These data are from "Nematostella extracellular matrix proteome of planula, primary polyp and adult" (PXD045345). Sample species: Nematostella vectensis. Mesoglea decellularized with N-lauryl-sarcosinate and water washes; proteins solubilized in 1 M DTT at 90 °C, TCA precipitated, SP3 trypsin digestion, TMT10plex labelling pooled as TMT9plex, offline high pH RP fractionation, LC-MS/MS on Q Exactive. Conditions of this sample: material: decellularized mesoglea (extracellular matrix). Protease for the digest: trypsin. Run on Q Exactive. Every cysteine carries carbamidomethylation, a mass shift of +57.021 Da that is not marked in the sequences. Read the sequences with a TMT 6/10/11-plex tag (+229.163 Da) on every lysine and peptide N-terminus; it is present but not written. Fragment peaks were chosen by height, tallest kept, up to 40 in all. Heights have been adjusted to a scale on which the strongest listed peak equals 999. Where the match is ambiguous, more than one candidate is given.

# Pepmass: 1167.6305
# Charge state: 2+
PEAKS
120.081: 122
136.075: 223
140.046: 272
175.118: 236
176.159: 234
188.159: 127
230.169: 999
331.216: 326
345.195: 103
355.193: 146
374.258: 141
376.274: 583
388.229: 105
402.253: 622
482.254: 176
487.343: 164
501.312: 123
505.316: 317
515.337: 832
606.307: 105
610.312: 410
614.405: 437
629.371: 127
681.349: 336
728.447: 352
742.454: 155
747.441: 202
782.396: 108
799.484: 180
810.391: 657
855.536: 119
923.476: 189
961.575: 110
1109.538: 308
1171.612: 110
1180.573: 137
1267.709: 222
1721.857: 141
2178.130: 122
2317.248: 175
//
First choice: TALVNAGGEEMATLLEEK
Certainty: secure, 99%
Formula: C95[13C]8H174N22[15N]2O34S | Backbone bonds with an ion: 11 of 17 | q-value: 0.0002 | Protein: Lamin (NEMVEDRAFT_v1g170348, A7SGD1) | Measured neutral mass: 2333.246 Da
Annotation: whole tag at 230.169, b1 at 331.216, a2 at 374.258, y1 at 376.274, b2 at 402.253, a3 at 487.343, y2 at 505.316, b3 at 515.337, b4 at 614.405, b5 at 728.447, y4 at 747.441, b6 at 799.484, y6 at 961.575, b10 at 1171.612